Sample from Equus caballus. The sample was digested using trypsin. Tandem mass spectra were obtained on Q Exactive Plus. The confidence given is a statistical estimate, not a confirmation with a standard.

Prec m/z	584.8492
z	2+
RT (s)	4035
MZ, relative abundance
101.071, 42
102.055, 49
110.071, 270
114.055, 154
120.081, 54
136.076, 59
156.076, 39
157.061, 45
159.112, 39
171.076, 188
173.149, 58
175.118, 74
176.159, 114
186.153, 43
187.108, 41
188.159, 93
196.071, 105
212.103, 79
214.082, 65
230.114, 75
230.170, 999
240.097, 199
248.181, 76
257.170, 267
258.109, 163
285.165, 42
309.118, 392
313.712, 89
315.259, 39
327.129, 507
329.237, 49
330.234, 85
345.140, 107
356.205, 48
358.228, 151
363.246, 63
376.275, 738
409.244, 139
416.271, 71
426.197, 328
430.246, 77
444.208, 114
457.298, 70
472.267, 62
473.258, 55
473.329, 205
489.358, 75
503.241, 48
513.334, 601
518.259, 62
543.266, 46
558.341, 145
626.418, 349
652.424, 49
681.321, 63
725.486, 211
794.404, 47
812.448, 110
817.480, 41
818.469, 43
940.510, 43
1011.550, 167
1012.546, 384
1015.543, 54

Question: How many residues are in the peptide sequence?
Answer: The peptide has 9 residues.

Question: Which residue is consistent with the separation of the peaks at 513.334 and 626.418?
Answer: Peak-to-peak difference 113.084; matches leucine or isoleucine (L/I), residue mass 113.084.

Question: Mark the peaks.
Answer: y1 +K(tmt) at 376.275, y2 +H at 513.334, y3 +L at 626.418, y4 +V at 725.486, y4²⁺ at 363.246, b1 +(ac)-A at 114.055, b2 +G at 171.076, b3 +S at 258.109, b4 +S at 345.140, b5 +V at 444.208, b3-H2O at 240.097, b4-H2O at 327.129, b5-H2O at 426.197, a3 at 230.114, int(SV-CO) at 159.112, int(SV) at 187.108, imm H at 110.071, whole tag at 230.170

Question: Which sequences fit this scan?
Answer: (ac)-AGSSVVLHK(tmt)
Match confidence: confident, 99%

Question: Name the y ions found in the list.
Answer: y1, y2, y3 and y4.

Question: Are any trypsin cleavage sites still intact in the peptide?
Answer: None were missed.

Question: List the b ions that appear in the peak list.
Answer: b1, b2, b3, b4 and b5.

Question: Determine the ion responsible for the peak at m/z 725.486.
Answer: Ion y4 is the peak at m/z 725.486: the last 4 residues (VLHK), charge 1+.